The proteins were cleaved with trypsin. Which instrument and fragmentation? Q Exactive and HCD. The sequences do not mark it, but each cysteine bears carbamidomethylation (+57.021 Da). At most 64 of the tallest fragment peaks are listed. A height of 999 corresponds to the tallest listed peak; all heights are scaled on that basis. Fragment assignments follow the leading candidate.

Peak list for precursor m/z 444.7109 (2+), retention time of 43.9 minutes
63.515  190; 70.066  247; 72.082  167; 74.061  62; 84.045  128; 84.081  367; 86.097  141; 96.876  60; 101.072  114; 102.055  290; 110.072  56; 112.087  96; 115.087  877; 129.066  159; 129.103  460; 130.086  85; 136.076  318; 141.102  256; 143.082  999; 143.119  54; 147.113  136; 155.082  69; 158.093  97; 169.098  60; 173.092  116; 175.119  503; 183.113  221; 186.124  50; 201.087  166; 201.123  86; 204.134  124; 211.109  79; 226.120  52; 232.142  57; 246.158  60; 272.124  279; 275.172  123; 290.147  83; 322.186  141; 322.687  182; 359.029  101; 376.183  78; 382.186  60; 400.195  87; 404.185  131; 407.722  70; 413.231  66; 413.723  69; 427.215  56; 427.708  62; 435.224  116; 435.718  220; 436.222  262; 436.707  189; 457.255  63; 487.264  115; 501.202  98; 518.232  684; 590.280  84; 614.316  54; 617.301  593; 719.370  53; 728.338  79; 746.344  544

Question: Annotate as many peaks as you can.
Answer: y1+ = 175.119, y2+ = 290.147, y3+ = 404.185, y4+ = 518.232, y5+ = 617.301, y6+ = 746.344, b2+ = 143.082, b3+ = 272.124, y1-NH3+ = 158.093, y4-NH3+ = 501.202, y6-H2O+ = 728.338, a2+ = 115.087, int AE-CO = 173.092, int AE = 201.087, immonium V = 72.082, immonium E-H2O = 84.045, immonium E = 102.055, immonium R-NH3 = 112.087

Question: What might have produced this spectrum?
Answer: AAEVNNDR
Chance of being right: 0.99
Close rivals: none in contention

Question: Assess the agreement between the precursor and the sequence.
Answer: The m/z should be 444.7121 in theory, so the error is -2.8 ppm.

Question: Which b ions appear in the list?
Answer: b2 and b3.

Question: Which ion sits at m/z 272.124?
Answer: m/z: 272.124 | Ion: b3+ | Description: the first 3 residues (AAE), charge 1+

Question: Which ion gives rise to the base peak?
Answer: Ion b2+ is the peak at m/z 143.082: the first 2 residues (AA), charge 1+.